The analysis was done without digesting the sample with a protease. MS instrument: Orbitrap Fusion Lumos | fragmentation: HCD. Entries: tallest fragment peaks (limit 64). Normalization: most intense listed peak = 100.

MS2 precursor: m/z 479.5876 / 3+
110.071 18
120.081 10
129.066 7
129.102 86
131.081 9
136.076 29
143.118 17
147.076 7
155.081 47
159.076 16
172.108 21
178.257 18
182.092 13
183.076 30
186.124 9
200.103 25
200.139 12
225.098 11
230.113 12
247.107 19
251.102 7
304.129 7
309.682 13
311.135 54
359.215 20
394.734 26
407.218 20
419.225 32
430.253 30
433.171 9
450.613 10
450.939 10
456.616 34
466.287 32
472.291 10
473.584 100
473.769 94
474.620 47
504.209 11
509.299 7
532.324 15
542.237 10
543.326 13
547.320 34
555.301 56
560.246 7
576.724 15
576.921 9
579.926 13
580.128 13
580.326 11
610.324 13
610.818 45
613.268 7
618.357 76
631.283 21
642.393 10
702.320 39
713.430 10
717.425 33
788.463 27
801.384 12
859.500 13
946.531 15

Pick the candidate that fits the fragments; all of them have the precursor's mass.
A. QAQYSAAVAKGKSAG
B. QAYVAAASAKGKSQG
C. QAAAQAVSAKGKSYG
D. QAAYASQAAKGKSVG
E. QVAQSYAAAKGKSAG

A

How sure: confident, 99%
Peak assignments: y2 at 147.08, y5 at 419.23, y6 at 547.32, y7 at 618.36, y7++ at 309.68, y8 at 717.43, y8++ at 359.22, y9 at 788.46, y9++ at 394.73, y10 at 859.50, y10++ at 430.25, y11 at 946.53, y11++ at 473.77, y12++ at 555.30, b2 at 200.10, y2-H2O at 129.07, y13-H2O++ at 610.32, y13-NH3++ at 610.82, b2-H2O at 182.09, b2-NH3 at 183.08, b3-NH3 at 311.14, b5-H2O at 560.25, b6-H2O at 631.28, b7-H2O at 702.32, b8-H2O at 801.38, a2 at 172.11, precursor-H2O+++ at 473.58, internal SA-CO at 131.08, internal SA at 159.08, internal KG at 186.12, internal AK at 200.14, internal SAA at 230.11, internal YS at 251.10, imm Y at 136.08